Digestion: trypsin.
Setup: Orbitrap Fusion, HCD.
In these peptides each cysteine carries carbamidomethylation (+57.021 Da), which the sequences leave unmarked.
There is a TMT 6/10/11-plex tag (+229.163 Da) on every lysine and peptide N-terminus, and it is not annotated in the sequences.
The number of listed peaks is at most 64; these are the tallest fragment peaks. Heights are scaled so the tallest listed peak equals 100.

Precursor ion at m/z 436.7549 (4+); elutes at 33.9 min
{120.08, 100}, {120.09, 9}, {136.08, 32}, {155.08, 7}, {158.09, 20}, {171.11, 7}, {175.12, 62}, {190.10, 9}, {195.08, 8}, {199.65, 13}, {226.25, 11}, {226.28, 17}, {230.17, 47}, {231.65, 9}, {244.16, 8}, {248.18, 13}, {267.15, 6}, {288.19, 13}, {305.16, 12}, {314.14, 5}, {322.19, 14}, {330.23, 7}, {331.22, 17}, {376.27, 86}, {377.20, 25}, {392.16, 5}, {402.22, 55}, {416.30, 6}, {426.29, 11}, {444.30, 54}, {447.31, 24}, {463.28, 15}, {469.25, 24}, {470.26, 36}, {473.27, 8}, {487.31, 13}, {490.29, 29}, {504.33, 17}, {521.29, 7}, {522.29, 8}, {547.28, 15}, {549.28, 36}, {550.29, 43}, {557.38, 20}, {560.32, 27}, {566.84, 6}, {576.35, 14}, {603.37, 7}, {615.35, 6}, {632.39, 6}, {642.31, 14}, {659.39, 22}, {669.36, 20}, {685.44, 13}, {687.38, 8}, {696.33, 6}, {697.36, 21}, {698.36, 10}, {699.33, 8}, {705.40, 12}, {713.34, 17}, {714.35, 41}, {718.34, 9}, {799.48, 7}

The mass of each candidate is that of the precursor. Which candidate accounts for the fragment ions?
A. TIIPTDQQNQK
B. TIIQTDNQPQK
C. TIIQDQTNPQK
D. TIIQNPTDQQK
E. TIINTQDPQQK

D
b and y ion matches: 5 for A, 6 for B, 6 for C, 9 for D and 6 for E.

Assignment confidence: secure
Labelled peaks:
- cleaved tag, 230.17
- y2-NH3++, 244.16
- internal-PTD, 314.14
- b1, 331.22
- y1, 376.27
- a2, 416.30
- b2-H2O, 426.29
- b2, 444.30
- y6++, 473.27
- y2-NH3, 487.31
- y2, 504.33
- b3, 557.38
- y3, 632.39
- b4, 685.44
- b5, 799.48